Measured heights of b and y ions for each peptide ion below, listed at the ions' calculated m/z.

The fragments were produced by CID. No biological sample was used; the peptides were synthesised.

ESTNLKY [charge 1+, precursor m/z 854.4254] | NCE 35
310.176 25 y2
423.260 14 y3
432.173 12 b4
537.303 10 y4
545.257 100 b5
638.351 39 y5
673.352 25 b6
725.383 27 y6

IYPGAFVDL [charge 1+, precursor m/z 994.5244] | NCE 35
502.266 1 b5
564.303 1 y5
621.324 2 y6
649.334 7 b6
718.377 100 y7
748.403 22 b7
863.430 7 b8
881.440 1 y8

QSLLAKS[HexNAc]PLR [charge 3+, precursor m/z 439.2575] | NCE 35
216.098 1 b2
329.182 2 b3
338.187 17 y4(2+)
385.256 3 y3
402.235 2 y5(2+)
466.258 1 b7(2+)
494.295 4 y7(2+)
550.837 13 y8(2+)
594.353 3 y9(2+)
641.398 3 b6
675.367 100 y4

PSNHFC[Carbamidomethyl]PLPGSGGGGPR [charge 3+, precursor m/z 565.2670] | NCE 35
371.186 47 y9(2+)
372.150 3 b6(2+)
386.215 1 y4
420.677 15 b7(2+)
436.194 1 b4
443.236 2 y5
476.254 4 y11(2+)
477.219 100 b8(2+)
500.258 4 y6
525.745 5 b9(2+)
554.256 3 b10(2+)
556.269 6 y12(2+)
583.262 2 b5
587.290 3 y7
597.772 5 b11(2+)
626.282 3 b12(2+)
629.803 2 y13(2+)
644.311 7 y8
654.793 1 b13(2+)
741.364 86 y9
743.293 11 b6
951.501 1 y11
953.430 21 b8

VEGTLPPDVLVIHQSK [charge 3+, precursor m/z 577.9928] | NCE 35
229.118 9 b2
387.187 1 b4
462.287 2 y8(2+)
499.262 1 y4
500.271 4 b5
673.396 14 y12(2+)
711.415 1 y6
723.919 4 y13(2+)
752.430 100 y14(2+)
809.404 2 b8
816.951 8 y15(2+)

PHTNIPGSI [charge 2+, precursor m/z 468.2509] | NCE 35
219.134 2 y2
373.208 100 y4
402.704 12 b8(2+)
450.210 8 b4
563.294 91 b5
717.368 2 b7
804.400 5 b8

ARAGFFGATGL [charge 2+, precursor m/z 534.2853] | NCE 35
189.123 31 y2
228.146 6 b2
290.171 44 y3
299.183 2 b3
356.204 4 b4
361.208 6 y4
389.703 5 b8(2+)
418.230 23 y5
440.227 45 b9(2+)
468.738 68 b10(2+)
498.767 1 y10(2+)
503.272 54 b5
565.298 23 y6
650.341 36 b6
707.362 14 b7
712.366 3 y7
769.388 1 y8
778.399 99 b8
840.425 17 y9
879.447 100 b9
936.469 25 b10

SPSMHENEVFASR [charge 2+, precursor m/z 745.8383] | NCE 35
262.151 6 y2
272.124 4 b3
333.188 13 y3
403.165 3 b4
480.257 33 y4
540.224 13 b5
544.760 78 y9(2+)
579.325 29 y5
610.280 64 y10(2+)
615.266 3 b11(2+)
653.796 100 y11(2+)
658.782 3 b12(2+)
669.266 17 b6
702.322 38 y12(2+)
708.367 13 y6
783.309 5 b7
822.410 58 y7
912.352 14 b8
951.453 90 y8
1011.420 20 b9
1088.512 85 y9
1158.488 13 b10
1219.552 20 y10
1229.526 9 b11
1306.584 14 y11
1316.558 6 b12

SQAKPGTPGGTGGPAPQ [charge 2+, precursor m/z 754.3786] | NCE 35
216.098 4 b2
244.129 28 y2
287.135 13 b3
384.206 1 b8(2+)
412.219 4 y4
415.230 7 b4
469.241 6 y5
512.283 1 b5
526.262 7 y6
569.304 2 b6
611.315 6 y14(2+)
627.310 5 y7
632.818 3 b15(2+)
646.833 16 y15(2+)
670.352 51 b7
681.344 6 b16(2+)
684.331 6 y8
741.353 2 y9
824.426 2 b9
838.405 67 y10
881.448 6 b10
939.453 3 y11
982.495 11 b11
1039.517 6 b12
1093.527 100 y13
1096.538 8 b13
1221.622 6 y14
1264.628 98 b15
1292.659 2 y15

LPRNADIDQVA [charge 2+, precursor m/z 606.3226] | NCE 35
189.123 2 y2
317.182 2 y3
367.245 1 b3
432.209 3 y4
448.235 4 b8(2+)
512.265 48 b9(2+)
545.293 2 y5
549.781 2 y10(2+)
552.325 11 b5
561.799 100 b10(2+)
667.352 7 b6
780.436 12 b7
895.463 10 b8
1023.522 15 b9

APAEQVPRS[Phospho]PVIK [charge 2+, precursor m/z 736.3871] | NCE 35
240.134 6 b3
260.197 17 y2
359.265 2 y3
369.177 15 b4
390.212 3 y6(2+)
425.233 4 b8(2+)
438.739 8 y7(2+)
456.318 89 y4
488.273 5 y8(2+)
497.235 19 b5
508.732 10 b9(2+)
552.302 10 y9(2+)
557.258 3 b10(2+)
596.304 71 b6
606.792 36 b11(2+)
616.824 27 y10(2+)
623.316 49 y5
652.342 96 y11(2+)
663.334 19 b12(2+)
693.357 11 b7
700.869 24 y12(2+)
779.418 22 y6
849.458 12 b8
876.470 100 y7
975.539 13 y8
1016.456 11 b9
1103.597 3 y9
1113.509 1 b10
1212.577 21 b11
1232.640 3 y10
1303.677 2 y11
1325.661 21 b12

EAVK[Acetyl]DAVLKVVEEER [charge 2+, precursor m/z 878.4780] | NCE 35
300.155 3 b3
304.162 21 y2
433.204 20 y3
434.742 1 b8(2+)
444.743 1 y7(2+)
470.261 6 b4
550.819 1 y9(2+)
562.247 21 y4
585.288 14 b5
586.338 15 y10(2+)
643.851 7 y11(2+)
656.325 11 b6
661.315 62 y5
662.380 10 b12(2+)
728.904 53 y12(2+)
755.393 19 b7
760.384 77 y6
778.438 53 y13(2+)
791.422 2 b14(2+)
813.957 37 y14(2+)
868.477 20 b8
888.479 68 y7
996.572 4 b9
1001.563 100 y8
1095.641 26 b10
1100.631 44 y9
1171.668 74 y10
1194.709 12 b11
1286.695 63 y11
1323.752 12 b12
1452.794 12 b13
1456.801 17 y12
1555.869 3 y13
1581.837 6 b14

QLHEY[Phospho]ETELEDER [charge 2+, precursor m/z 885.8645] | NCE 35
304.162 19 y2
379.209 2 b3
419.188 7 y3
446.206 2 y7(2+)
491.189 7 b7(2+)
508.251 1 b4
510.728 3 y8(2+)
548.231 10 y4
555.711 3 b8(2+)
632.242 2 y9(2+)
661.315 12 y5
696.764 3 y10(2+)
734.287 6 b11(2+)
751.281 4 b5
765.293 20 y11(2+)
790.358 8 y6
821.835 100 y12(2+)
891.405 5 y7
981.371 1 b7
1020.448 6 y8
1223.498 3 b9
1263.478 9 y9
1352.541 3 b10
1392.520 4 y10
1467.568 2 b11
1529.579 2 y11

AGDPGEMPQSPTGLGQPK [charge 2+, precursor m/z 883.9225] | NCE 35
429.246 6 y4
527.210 16 b6
542.330 1 y5
599.351 3 y6
620.821 2 y12(2+)
658.250 70 b7
700.399 1 y7
755.303 2 b8
797.452 17 y8
819.893 9 y16(2+)
848.404 1 y17(2+)
970.393 9 b10
1012.542 1 y10
1109.595 100 y11
1168.494 1 b12
1240.635 25 y12
1338.599 7 b14
1369.678 2 y13
1395.621 2 b15
1523.679 10 b16